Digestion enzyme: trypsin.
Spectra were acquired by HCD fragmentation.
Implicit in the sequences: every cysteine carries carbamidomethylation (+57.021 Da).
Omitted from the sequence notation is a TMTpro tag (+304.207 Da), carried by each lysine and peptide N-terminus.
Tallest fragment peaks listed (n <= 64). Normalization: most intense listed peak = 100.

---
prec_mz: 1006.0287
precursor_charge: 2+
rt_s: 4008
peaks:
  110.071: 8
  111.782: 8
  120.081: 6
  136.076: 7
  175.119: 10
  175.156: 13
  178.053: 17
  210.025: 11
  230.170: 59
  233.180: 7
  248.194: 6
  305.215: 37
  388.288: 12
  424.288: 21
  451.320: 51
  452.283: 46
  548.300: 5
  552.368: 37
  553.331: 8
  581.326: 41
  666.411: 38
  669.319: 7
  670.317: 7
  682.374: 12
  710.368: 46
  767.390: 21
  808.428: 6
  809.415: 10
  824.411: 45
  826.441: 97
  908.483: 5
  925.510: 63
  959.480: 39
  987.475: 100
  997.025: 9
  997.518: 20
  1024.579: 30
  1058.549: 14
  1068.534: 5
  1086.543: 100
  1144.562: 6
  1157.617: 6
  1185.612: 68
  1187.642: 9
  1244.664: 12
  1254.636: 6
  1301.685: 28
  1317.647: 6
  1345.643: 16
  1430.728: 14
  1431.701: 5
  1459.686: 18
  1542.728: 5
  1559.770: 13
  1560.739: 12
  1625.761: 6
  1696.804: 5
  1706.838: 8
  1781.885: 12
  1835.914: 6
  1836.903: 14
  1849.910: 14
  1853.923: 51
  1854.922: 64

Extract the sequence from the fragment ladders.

With m/z 1006.0287 and charge 2+, the precursor has a neutral mass of 2010.043 Da.

y ladder (C-terminus first), start = water + proton (19.018):
y1 451.320: +432.302 = K(+304.21)
y2 552.368: +101.048 = T
y3 666.411: +114.043 = N
y4 826.441: +160.030 = C(+57.02)
y5 925.510: +99.069 = V
y6 1024.579: +99.069 = V
y7 1187.642: +163.063 = Y
y8 1244.664: +57.022 = G
y9 1301.685: +57.021 = G
y10 1430.728: +129.043 = E
y11 1559.770: +129.042 = E
From the final y ion to the full peptide (MH+): 451.28 = F with the terminal +304.21

b ions in order from the N-terminus, measured from a proton (1.007):
b1 452.283: +451.276 = F with the terminal +304.21
b2 581.326: +129.043 = E
b3 710.368: +129.042 = E
b4 767.390: +57.022 = G
b5 824.411: +57.021 = G
b6 987.475: +163.064 = Y
b7 1086.543: +99.068 = V
b8 1185.612: +99.069 = V
b9 1345.643: +160.031 = C(+57.02)
b10 1459.686: +114.043 = N
b11 1560.739: +101.053 = T
From the final b ion to the full peptide (MH+, water subtracted): 432.30 = K(+304.21)

The matching peptide is FEEGGYVVCNTK; 2010.038 Da is its calculated mass.

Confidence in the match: almost certain
Matched peaks: 451.320 (y1+) | 552.368 (y2+) | 666.411 (y3+) | 826.441 (y4+) | 925.510 (y5+) | 1024.579 (y6+) | 1187.642 (y7+) | 1244.664 (y8+) | 1301.685 (y9+) | 1430.728 (y10+) | 1559.770 (y11+) | 452.283 (b1+) | 581.326 (b2+) | 710.368 (b3+) | 767.390 (b4+) | 824.411 (b5+) | 987.475 (b6+) | 1086.543 (b7+) | 1185.612 (b8+) | 1345.643 (b9+) | 1459.686 (b10+) | 1560.739 (b11+) | 808.428 (y4-H2O+) | 809.415 (y4-NH3+) | 908.483 (y5-NH3+) | 1068.534 (b7-H2O+) | 1542.728 (b11-H2O+) | 424.288 (a1+) | 553.331 (a2+) | 682.374 (a3+) | 959.480 (a6+) | 1058.549 (a7+) | 1157.617 (a8+) | 1317.647 (a9+) | 997.025 (parent-H2O++) | 997.518 (parent-NH3++) | 120.081 (F immonium) | 136.076 (Y immonium) | 305.215 (intact tag)